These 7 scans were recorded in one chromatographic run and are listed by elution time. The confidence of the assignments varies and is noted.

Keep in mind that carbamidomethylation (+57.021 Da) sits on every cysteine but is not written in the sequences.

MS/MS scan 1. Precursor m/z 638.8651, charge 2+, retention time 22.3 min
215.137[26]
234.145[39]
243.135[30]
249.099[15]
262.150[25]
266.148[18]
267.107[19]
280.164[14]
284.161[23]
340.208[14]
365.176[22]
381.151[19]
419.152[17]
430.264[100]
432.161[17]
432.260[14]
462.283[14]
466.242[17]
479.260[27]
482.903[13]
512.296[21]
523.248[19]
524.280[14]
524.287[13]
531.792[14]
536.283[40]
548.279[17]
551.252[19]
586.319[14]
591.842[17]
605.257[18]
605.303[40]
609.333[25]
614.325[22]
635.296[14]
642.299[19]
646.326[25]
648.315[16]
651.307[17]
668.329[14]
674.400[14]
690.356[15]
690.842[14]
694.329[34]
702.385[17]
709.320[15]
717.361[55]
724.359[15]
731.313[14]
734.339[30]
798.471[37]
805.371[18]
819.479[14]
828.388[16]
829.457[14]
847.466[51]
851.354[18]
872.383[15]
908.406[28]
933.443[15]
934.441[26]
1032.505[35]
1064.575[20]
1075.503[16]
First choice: IVEHGTPIPVSK 0.90
Monoisotopic mass: 1275.7187 Da; Precursor mass error: -2.4 ppm; Precursor neutral mass: 1275.716 Da
Fragment assignments:
215.137[26] "n/a"
234.145[39] "y2"
243.135[30] "n/a"
249.099[15] "n/a"
262.150[25] "n/a"
266.148[18] "int. PVS-H2O"
267.107[19] "n/a"
280.164[14] "n/a"
284.161[23] "int. PVS"
340.208[14] "n/a"
365.176[22] "n/a"
381.151[19] "n/a"
419.152[17] "n/a"
430.264[100] "y4"
432.161[17] "n/a"
432.260[14] "n/a"
462.283[14] "n/a"
466.242[17] "n/a"
479.260[27] "b4"
482.903[13] "n/a"
512.296[21] "n/a"
523.248[19] "n/a"
524.280[14] "y10-NH3(2+)"
524.287[13] "n/a"
531.792[14] "n/a"
536.283[40] "b5"
548.279[17] "n/a"
551.252[19] "n/a"
586.319[14] "n/a"
591.842[17] "n/a"
605.257[18] "n/a"
605.303[40] "n/a"
609.333[25] "n/a"
614.325[22] "n/a"
635.296[14] "n/a"
642.299[19] "n/a"
646.326[25] "n/a"
648.315[16] "n/a"
651.307[17] "n/a"
668.329[14] "n/a"
674.400[14] "n/a"
690.356[15] "n/a"
690.842[14] "n/a"
694.329[34] "n/a"
702.385[17] "n/a"
709.320[15] "n/a"
717.361[55] "n/a"
724.359[15] "n/a"
731.313[14] "n/a"
734.339[30] "n/a"
798.471[37] "y8"
805.371[18] "n/a"
819.479[14] "n/a"
828.388[16] "n/a"
829.457[14] "b8-H2O"
847.466[51] "b8"
851.354[18] "n/a"
872.383[15] "n/a"
908.406[28] "n/a"
933.443[15] "n/a"
934.441[26] "n/a"
1032.505[35] "n/a"
1064.575[20] "y10"
1075.503[16] "n/a"

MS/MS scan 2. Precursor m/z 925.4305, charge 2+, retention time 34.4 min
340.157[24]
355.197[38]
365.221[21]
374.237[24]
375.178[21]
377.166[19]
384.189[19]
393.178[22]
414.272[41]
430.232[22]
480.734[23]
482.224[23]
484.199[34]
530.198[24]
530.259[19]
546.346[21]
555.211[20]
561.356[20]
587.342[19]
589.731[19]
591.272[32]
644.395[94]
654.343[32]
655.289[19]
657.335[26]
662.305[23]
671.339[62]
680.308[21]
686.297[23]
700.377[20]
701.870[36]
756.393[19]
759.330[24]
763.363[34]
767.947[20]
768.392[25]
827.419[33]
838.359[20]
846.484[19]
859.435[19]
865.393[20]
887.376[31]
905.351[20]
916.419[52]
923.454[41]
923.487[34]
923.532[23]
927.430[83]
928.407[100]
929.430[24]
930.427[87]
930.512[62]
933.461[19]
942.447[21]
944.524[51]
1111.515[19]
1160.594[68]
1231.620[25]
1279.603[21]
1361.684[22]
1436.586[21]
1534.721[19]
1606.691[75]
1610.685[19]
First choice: KPESEDVFMEEDVAPK 0.90
Monoisotopic mass: 1848.8451 Da; Precursor mass error: +0.7 ppm; Precursor neutral mass: 1848.846 Da
Fragment assignments:
340.157[24] "n/a"
355.197[38] "b3"
365.221[21] "n/a"
374.237[24] "n/a"
375.178[21] "n/a"
377.166[19] "n/a"
384.189[19] "n/a"
393.178[22] "n/a"
414.272[41] "y4"
430.232[22] "n/a"
480.734[23] "n/a"
482.224[23] "n/a"
484.199[34] "n/a"
530.198[24] "n/a"
530.259[19] "n/a"
546.346[21] "n/a"
555.211[20] "n/a"
561.356[20] "n/a"
587.342[19] "n/a"
589.731[19] "n/a"
591.272[32] "n/a"
644.395[94] "n/a"
654.343[32] "n/a"
655.289[19] "n/a"
657.335[26] "n/a"
662.305[23] "n/a"
671.339[62] "n/a"
680.308[21] "n/a"
686.297[23] "b6"
700.377[20] "n/a"
701.870[36] "n/a"
756.393[19] "n/a"
759.330[24] "b13-H2O(2+)"
763.363[34] "n/a"
767.947[20] "n/a"
768.392[25] "n/a"
827.419[33] "n/a"
838.359[20] "n/a"
846.484[19] "n/a"
859.435[19] "n/a"
865.393[20] "n/a"
887.376[31] "n/a"
905.351[20] "n/a"
916.419[52] "p-H2O(2+)"
923.454[41] "n/a"
923.487[34] "n/a"
923.532[23] "n/a"
927.430[83] "n/a"
928.407[100] "n/a"
929.430[24] "n/a"
930.427[87] "n/a"
930.512[62] "n/a"
933.461[19] "n/a"
942.447[21] "n/a"
944.524[51] "n/a"
1111.515[19] "n/a"
1160.594[68] "n/a"
1231.620[25] "n/a"
1279.603[21] "n/a"
1361.684[22] "n/a"
1436.586[21] "b12"
1534.721[19] "n/a"
1606.691[75] "b14"
1610.685[19] "n/a"

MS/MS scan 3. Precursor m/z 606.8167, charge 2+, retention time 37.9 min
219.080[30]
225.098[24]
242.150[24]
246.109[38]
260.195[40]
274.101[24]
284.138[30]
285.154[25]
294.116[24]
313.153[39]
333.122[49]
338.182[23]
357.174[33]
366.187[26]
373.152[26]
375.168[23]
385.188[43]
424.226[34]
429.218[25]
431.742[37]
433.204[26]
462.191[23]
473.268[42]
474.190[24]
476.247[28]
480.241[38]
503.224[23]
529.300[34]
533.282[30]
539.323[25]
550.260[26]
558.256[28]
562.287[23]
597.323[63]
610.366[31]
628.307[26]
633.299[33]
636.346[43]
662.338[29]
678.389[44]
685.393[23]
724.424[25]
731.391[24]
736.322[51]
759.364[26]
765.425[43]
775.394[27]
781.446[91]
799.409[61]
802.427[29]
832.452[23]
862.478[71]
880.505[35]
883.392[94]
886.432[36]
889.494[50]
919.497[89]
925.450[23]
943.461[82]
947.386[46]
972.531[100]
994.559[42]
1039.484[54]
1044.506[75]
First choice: M[+15.9949]ANVAISSYLK 0.99
Monoisotopic mass: 1211.6220 Da; Precursor mass error: -2.6 ppm; Precursor neutral mass: 1211.619 Da
Fragment assignments:
219.080[30] "b2"
225.098[24] "n/a"
242.150[24] "n/a"
246.109[38] "n/a"
260.195[40] "y2"
274.101[24] "n/a"
284.138[30] "n/a"
285.154[25] "n/a"
294.116[24] "n/a"
313.153[39] "n/a"
333.122[49] "b3"
338.182[23] "n/a"
357.174[33] "n/a"
366.187[26] "n/a"
373.152[26] "n/a"
375.168[23] "n/a"
385.188[43] "n/a"
424.226[34] "n/a"
429.218[25] "n/a"
431.742[37] "n/a"
433.204[26] "n/a"
462.191[23] "n/a"
473.268[42] "n/a"
474.190[24] "n/a"
476.247[28] "n/a"
480.241[38] "n/a"
503.224[23] "b5"
529.300[34] "n/a"
533.282[30] "n/a"
539.323[25] "n/a"
550.260[26] "n/a"
558.256[28] "n/a"
562.287[23] "n/a"
597.323[63] "y5"
610.366[31] "n/a"
628.307[26] "n/a"
633.299[33] "n/a"
636.346[43] "n/a"
662.338[29] "n/a"
678.389[44] "n/a"
685.393[23] "n/a"
724.424[25] "n/a"
731.391[24] "n/a"
736.322[51] "n/a"
759.364[26] "n/a"
765.425[43] "n/a"
775.394[27] "n/a"
781.446[91] "y7"
799.409[61] "n/a"
802.427[29] "n/a"
832.452[23] "n/a"
862.478[71] "n/a"
880.505[35] "y8"
883.392[94] "n/a"
886.432[36] "n/a"
889.494[50] "n/a"
919.497[89] "n/a"
925.450[23] "n/a"
943.461[82] "n/a"
947.386[46] "n/a"
972.531[100] "n/a"
994.559[42] "y9"
1039.484[54] "n/a"
1044.506[75] "n/a"

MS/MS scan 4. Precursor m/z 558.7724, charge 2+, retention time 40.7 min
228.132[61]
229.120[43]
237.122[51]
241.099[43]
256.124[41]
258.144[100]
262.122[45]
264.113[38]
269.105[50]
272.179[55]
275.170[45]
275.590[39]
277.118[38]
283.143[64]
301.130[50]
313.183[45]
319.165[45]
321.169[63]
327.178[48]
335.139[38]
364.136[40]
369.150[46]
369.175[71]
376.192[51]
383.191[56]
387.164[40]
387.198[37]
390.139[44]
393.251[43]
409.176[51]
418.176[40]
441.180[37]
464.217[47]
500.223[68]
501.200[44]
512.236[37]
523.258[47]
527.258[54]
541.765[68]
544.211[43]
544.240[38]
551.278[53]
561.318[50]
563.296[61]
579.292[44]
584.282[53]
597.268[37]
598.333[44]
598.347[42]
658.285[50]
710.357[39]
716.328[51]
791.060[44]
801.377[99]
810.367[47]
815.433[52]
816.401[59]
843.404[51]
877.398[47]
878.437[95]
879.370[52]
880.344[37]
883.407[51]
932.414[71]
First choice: ALMSYFEQK 0.90
Monoisotopic mass: 1115.5321 Da; Precursor mass error: -1.7 ppm; Precursor neutral mass: 1115.530 Da
Fragment assignments:
228.132[61] "n/a"
229.120[43] "n/a"
237.122[51] "n/a"
241.099[43] "n/a"
256.124[41] "n/a"
258.144[100] "y2-NH3"
262.122[45] "n/a"
264.113[38] "n/a"
269.105[50] "n/a"
272.179[55] "n/a"
275.170[45] "y2"
275.590[39] "n/a"
277.118[38] "n/a"
283.143[64] "n/a"
301.130[50] "n/a"
313.183[45] "n/a"
319.165[45] "n/a"
321.169[63] "n/a"
327.178[48] "n/a"
335.139[38] "n/a"
364.136[40] "n/a"
369.150[46] "n/a"
369.175[71] "n/a"
376.192[51] "n/a"
383.191[56] "n/a"
387.164[40] "n/a"
387.198[37] "n/a"
390.139[44] "n/a"
393.251[43] "n/a"
409.176[51] "n/a"
418.176[40] "n/a"
441.180[37] "n/a"
464.217[47] "n/a"
500.223[68] "n/a"
501.200[44] "n/a"
512.236[37] "n/a"
523.258[47] "y8(2+)"
527.258[54] "n/a"
541.765[68] "n/a"
544.211[43] "n/a"
544.240[38] "n/a"
551.278[53] "y4"
561.318[50] "n/a"
563.296[61] "n/a"
579.292[44] "n/a"
584.282[53] "n/a"
597.268[37] "n/a"
598.333[44] "n/a"
598.347[42] "n/a"
658.285[50] "n/a"
710.357[39] "n/a"
716.328[51] "n/a"
791.060[44] "n/a"
801.377[99] "y6"
810.367[47] "n/a"
815.433[52] "n/a"
816.401[59] "n/a"
843.404[51] "n/a"
877.398[47] "n/a"
878.437[95] "n/a"
879.370[52] "n/a"
880.344[37] "n/a"
883.407[51] "n/a"
932.414[71] "y7"

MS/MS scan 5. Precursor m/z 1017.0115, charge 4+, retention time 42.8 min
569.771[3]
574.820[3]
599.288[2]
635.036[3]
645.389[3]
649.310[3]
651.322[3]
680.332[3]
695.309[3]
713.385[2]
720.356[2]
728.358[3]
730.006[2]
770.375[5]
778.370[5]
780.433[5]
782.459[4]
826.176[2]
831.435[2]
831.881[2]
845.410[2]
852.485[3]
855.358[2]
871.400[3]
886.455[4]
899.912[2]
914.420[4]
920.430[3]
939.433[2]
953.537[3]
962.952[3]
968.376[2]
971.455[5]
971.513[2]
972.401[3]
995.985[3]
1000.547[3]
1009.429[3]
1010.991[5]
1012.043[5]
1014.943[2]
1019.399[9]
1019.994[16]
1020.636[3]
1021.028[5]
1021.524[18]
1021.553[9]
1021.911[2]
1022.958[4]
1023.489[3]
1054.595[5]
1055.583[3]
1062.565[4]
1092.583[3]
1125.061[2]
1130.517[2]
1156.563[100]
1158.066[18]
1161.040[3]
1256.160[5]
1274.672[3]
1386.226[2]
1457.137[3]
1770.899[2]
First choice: HTGADNVDKVTSASATGESLTSEQQNGLLVTTASPHSLLK 0.60 / something unlisted 0.40
Precursor neutral mass: 4064.017 Da
Fragment assignments:
569.771[3] "b11(2+)"
574.820[3] "n/a"
599.288[2] "n/a"
635.036[3] "n/a"
645.389[3] "n/a"
649.310[3] "n/a"
651.322[3] "n/a"
680.332[3] "n/a"
695.309[3] "b7"
713.385[2] "n/a"
720.356[2] "n/a"
728.358[3] "n/a"
730.006[2] "n/a"
770.375[5] "n/a"
778.370[5] "b16(2+)"
780.433[5] "n/a"
782.459[4] "n/a"
826.176[2] "n/a"
831.435[2] "n/a"
831.881[2] "n/a"
845.410[2] "n/a"
852.485[3] "y8"
855.358[2] "n/a"
871.400[3] "b18(2+)"
886.455[4] "n/a"
899.912[2] "n/a"
914.420[4] "n/a"
920.430[3] "b9-H2O"
939.433[2] "n/a"
953.537[3] "y9"
962.952[3] "b20-NH3(2+)"
968.376[2] "n/a"
971.455[5] "b20(2+)"
971.513[2] "n/a"
972.401[3] "n/a"
995.985[3] "n/a"
1000.547[3] "n/a"
1009.429[3] "n/a"
1010.991[5] "n/a"
1012.043[5] "y19(2+)"
1014.943[2] "n/a"
1019.399[9] "n/a"
1019.994[16] "n/a"
1020.636[3] "n/a"
1021.028[5] "n/a"
1021.524[18] "n/a"
1021.553[9] "n/a"
1021.911[2] "n/a"
1022.958[4] "n/a"
1023.489[3] "n/a"
1054.595[5] "y10"
1055.583[3] "n/a"
1062.565[4] "y20(2+)"
1092.583[3] "n/a"
1125.061[2] "n/a"
1130.517[2] "n/a"
1156.563[100] "n/a"
1158.066[18] "n/a"
1161.040[3] "n/a"
1256.160[5] "n/a"
1274.672[3] "n/a"
1386.226[2] "n/a"
1457.137[3] "n/a"
1770.899[2] "n/a"

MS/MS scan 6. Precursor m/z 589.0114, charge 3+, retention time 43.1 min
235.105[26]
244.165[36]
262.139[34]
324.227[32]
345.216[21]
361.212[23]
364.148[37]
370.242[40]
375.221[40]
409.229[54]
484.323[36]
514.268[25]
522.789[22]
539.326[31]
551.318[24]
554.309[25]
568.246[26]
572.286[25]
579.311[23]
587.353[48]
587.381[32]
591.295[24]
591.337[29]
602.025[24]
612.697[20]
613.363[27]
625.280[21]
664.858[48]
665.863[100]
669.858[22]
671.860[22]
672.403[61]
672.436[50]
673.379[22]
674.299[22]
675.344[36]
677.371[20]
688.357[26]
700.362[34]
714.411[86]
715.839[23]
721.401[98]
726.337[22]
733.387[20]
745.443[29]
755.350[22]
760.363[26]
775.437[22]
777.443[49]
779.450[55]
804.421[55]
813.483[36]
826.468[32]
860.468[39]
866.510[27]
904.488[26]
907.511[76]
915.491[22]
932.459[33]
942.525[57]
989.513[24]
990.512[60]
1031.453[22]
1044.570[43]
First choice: LPILGNIHQLGSLPHR 0.45 / LPLLGNIHQLGSLPHR 0.45
Precursor neutral mass: 1764.012 Da
Fragment assignments under the best match:
235.105[26] "n/a"
244.165[36] "n/a"
262.139[34] "n/a"
324.227[32] "b3"
345.216[21] "n/a"
361.212[23] "n/a"
364.148[37] "n/a"
370.242[40] "n/a"
375.221[40] "n/a"
409.229[54] "y3"
484.323[36] "n/a"
514.268[25] "y9-NH3(2+)"
522.789[22] "y9(2+)"
539.326[31] "n/a"
551.318[24] "y15(3+)"
554.309[25] "n/a"
568.246[26] "n/a"
572.286[25] "n/a"
579.311[23] "n/a"
587.353[48] "n/a"
587.381[32] "n/a"
591.295[24] "n/a"
591.337[29] "y5-H2O"
602.025[24] "n/a"
612.697[20] "n/a"
613.363[27] "b12-H2O(2+)"
625.280[21] "n/a"
664.858[48] "y12(2+)"
665.863[100] "n/a"
669.858[22] "n/a"
671.860[22] "n/a"
672.403[61] "n/a"
672.436[50] "n/a"
673.379[22] "n/a"
674.299[22] "n/a"
675.344[36] "n/a"
677.371[20] "n/a"
688.357[26] "n/a"
700.362[34] "n/a"
714.411[86] "n/a"
715.839[23] "n/a"
721.401[98] "y13(2+)"
726.337[22] "n/a"
733.387[20] "n/a"
745.443[29] "n/a"
755.350[22] "n/a"
760.363[26] "n/a"
775.437[22] "n/a"
777.443[49] "n/a"
779.450[55] "y7"
804.421[55] "n/a"
813.483[36] "n/a"
826.468[32] "y15(2+)"
860.468[39] "n/a"
866.510[27] "n/a"
904.488[26] "n/a"
907.511[76] "y8"
915.491[22] "n/a"
932.459[33] "n/a"
942.525[57] "n/a"
989.513[24] "n/a"
990.512[60] "n/a"
1031.453[22] "n/a"
1044.570[43] "y9"

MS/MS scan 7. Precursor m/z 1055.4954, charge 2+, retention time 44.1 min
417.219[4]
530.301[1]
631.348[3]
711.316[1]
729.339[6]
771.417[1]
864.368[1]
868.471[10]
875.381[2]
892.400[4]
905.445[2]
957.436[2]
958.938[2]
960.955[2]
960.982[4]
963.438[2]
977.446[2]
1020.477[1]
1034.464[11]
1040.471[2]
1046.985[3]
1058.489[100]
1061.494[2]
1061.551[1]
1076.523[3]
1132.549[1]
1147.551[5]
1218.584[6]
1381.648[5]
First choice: VEGTDNIYALGDCATINQR 0.90
Monoisotopic mass: 2108.9797 Da; Precursor mass error: -1.6 ppm; Precursor neutral mass: 2108.976 Da
Fragment assignments:
417.219[4] "y3"
530.301[1] "y4"
631.348[3] "y5"
711.316[1] "n/a"
729.339[6] "b7"
771.417[1] "n/a"
864.368[1] "n/a"
868.471[10] "n/a"
875.381[2] "b8-NH3"
892.400[4] "b8"
905.445[2] "n/a"
957.436[2] "n/a"
958.938[2] "n/a"
960.955[2] "n/a"
960.982[4] "n/a"
963.438[2] "b9"
977.446[2] "y8"
1020.477[1] "n/a"
1034.464[11] "y9"
1040.471[2] "n/a"
1046.985[3] "p-NH3(2+)"
1058.489[100] "n/a"
1061.494[2] "n/a"
1061.551[1] "n/a"
1076.523[3] "b10"
1132.549[1] "n/a"
1147.551[5] "y10"
1218.584[6] "y11"
1381.648[5] "y12"

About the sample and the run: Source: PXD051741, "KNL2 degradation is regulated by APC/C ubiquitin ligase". In terms of species, the sample is from Arabidopsis thaliana. Conditions of this sample: extract: IgG bead affinity purification, in-gel tryptic digest. Cleaved with trypsin. Mass spectrometer used: maXis.